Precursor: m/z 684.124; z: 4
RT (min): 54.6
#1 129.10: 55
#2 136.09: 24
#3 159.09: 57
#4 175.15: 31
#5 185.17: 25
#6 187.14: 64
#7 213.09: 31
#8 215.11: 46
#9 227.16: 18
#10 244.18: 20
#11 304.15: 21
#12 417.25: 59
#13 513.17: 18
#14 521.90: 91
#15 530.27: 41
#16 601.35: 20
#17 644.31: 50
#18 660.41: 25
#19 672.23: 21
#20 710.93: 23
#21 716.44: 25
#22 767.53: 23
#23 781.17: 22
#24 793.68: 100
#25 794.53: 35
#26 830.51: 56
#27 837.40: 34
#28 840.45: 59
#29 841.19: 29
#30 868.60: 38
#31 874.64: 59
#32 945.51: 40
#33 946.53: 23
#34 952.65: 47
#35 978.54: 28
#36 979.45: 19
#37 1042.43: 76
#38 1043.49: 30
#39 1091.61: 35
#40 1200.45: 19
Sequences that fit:
- ITGTARPLPAIKAQDGTPDWNLIER	0.99
PTMs: none
Calculated monoisotopic mass: 2732.4610 Da
Explained intensity: 63%
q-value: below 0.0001
Fragment annotation: y1 = 175.15 | y2 = 304.15 | y3 = 417.25 | y4 = 530.27 | y5 = 644.31 | y6 = 830.51 | y7 = 945.51 | y8 = 1042.43 | y8^2 = 521.90 | y10 = 1200.45 | y23^3 = 840.45 | b2 = 215.11 | b10 = 978.54 | b11 = 1091.61 | b15^2 = 767.53 | b19^2 = 952.65 | b17-18^2 = 837.40 | a2 = 187.14 | a3 = 244.18 | imm. W = 159.09 | y7 isotope = 946.53 | b10 isotope = 979.45 | y8 isotope = 1043.49

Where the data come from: The peptides result from digestion with trypsin. Fragmentation was carried out by HCD, with Orbitrap Fusion as the instrument. The fragment scans are low resolution (about ±0.5 m/z).